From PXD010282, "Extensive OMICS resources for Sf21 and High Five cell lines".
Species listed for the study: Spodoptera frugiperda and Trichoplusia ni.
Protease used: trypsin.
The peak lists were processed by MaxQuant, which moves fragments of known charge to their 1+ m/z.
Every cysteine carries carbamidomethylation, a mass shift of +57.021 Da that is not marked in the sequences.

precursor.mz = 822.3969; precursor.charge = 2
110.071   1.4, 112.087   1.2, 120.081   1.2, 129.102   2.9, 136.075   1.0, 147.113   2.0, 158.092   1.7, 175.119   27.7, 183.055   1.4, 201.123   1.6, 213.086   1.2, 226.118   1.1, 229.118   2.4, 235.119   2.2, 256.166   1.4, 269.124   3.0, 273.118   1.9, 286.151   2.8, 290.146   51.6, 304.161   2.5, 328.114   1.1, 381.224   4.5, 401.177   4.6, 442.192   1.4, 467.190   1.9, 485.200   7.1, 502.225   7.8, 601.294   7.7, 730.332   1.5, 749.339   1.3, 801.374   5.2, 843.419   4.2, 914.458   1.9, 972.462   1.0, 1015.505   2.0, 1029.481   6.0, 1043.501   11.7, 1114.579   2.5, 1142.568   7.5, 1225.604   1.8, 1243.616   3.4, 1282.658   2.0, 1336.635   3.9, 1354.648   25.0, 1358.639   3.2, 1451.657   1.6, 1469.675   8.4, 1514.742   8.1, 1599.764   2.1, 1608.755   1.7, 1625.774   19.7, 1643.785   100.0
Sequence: ERDTLGELEVPDDR
Reliability: 0.99
Modified residues: none
Formula: C67H110N20O28
Precursor error: -0.4 ppm
Bonds covered: 12 of 13
Neutral mass: 1642.779 Da
Fragment annotation:
1643.785,parent
290.146,y2
175.119,y1
1354.648,b12
1043.501,b9
1469.675,b13
1514.742,y13
502.225,b4
601.294,y5
1142.568,b10
485.200,b4-NH3
1029.481,y9
801.374,b7
401.177,b3
843.419,y7
1336.635,b12-H2O
1243.616,y11
1358.639,y12
269.124,b2-NH3
286.151,b2
1114.579,a10
229.118,int(EV)
1015.505,a9
273.118,y2-NH3
914.458,b8
1225.604,y11-H2O
158.092,y1-NH3
1451.657,b13-H2O
201.123,int(EV-CO)
730.332,y6
112.087,imm R-NH3
213.086,int(PD)
328.114,int(PDD)
972.462,y8